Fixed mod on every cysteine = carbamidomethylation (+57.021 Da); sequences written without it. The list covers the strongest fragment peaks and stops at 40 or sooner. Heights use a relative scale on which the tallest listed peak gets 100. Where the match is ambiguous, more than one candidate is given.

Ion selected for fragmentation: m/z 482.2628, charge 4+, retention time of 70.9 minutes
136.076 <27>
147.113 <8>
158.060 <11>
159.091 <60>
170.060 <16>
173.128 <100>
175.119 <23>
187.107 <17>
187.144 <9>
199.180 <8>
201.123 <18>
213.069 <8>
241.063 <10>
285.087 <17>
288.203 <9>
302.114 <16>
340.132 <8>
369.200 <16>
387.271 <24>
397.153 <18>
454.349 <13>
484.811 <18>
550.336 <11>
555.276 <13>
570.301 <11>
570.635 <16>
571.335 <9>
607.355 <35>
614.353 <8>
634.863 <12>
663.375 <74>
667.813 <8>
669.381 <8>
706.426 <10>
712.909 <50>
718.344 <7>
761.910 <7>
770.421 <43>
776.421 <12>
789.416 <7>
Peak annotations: 175.119: y1, 571.335: y4, 484.811: y7++, 634.863: y10++, 663.375: y11++, 712.909: y12++, 770.421: y13++, 201.123: b2, 761.910: y13-NH3++, 173.128: a2, 302.114: internal WD, 159.091: imm W
Proposed peptide: TVWDVGGQDKIRPLWR
ID confidence: 0.99
Precursor error: -2.6 ppm
Share of listed intensity explained: 54%
Precursor neutral mass: 1925.022 Da
Residues the ladder does not order: T1-V2, G7-D9, K10-R12, P13-W15

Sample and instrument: Taxon: Homo sapiens. Recorded for this sample: material: lung tissue; clinical group: adjacent non-malignant lung tissue; method: nanoLC-MS/MS, Q Exactive Plus, data-dependent, label-free. Acquired with HCD fragmentation.